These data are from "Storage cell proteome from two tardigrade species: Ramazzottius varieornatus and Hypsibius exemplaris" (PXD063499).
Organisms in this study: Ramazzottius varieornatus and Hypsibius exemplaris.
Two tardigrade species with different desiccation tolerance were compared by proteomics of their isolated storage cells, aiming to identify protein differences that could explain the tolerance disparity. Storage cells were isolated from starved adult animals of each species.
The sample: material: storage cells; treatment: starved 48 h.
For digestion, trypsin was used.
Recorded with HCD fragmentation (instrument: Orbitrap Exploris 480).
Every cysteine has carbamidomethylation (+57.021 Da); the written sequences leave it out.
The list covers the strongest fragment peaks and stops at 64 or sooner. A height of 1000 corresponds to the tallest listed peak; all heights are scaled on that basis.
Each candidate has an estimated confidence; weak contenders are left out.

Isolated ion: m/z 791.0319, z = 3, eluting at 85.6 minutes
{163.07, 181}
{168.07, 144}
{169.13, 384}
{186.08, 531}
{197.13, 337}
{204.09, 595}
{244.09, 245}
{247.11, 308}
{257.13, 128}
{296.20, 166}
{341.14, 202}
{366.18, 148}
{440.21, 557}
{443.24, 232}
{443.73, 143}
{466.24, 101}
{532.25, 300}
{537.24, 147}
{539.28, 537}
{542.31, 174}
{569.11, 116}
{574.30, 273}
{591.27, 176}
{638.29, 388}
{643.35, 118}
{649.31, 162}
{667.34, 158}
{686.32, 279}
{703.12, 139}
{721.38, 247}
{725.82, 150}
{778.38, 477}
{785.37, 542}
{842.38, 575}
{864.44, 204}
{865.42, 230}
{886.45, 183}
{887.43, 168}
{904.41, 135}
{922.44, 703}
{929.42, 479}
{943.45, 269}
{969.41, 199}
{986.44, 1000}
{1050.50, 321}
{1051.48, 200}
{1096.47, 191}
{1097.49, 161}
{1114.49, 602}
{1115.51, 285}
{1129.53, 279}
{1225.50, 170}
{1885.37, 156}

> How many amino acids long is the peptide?
22 residues long.

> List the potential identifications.
AGDPVVM[+15.9949]VTGWQQGSGFTNTM[+15.9949]R, confident

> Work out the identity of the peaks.
537.24 y4 | 638.29 y5 +T | 785.37 y6 +F | 842.38 y7 +G | 929.42 y8 +S | 986.44 y9 +G | 1114.49 y10 +Q | 244.09 b3 +AGD | 341.14 b4 +P | 440.21 b5 +V | 539.28 b6 +V | 686.32 b7 +M[+15.9949] | 886.45 b9 +VT | 943.45 b10 +G | 1129.53 b11 +W | 574.30 y5-CH4SO | 778.38 y7-CH4SO | 922.44 y9-CH4SO | 969.41 y9-NH3 | 1096.47 y10-H2O | 1097.49 y10-NH3 | 1225.50 y11-NH3 | 169.13 int PV-CO | 197.13 int PV | 247.11 int VM[+15.9949] | 257.13 int QQ | 296.20 int PVV | 443.24 int PVVM[+15.9949] | 643.35 int PVVM[+15.9949]VT

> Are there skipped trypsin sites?
No.

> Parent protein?
Pyruvate kinase (RvY_03701-1, A0A1D1UUN2, Ramazzottius varieornatus), residues 531 to 552.

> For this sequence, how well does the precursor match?
We calculate m/z 791.0317, so the error is +0.3 ppm.

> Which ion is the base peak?
The m/z 986.44 peak is y9, meaning the last 9 residues (GSGFTNTMR), charge 1+.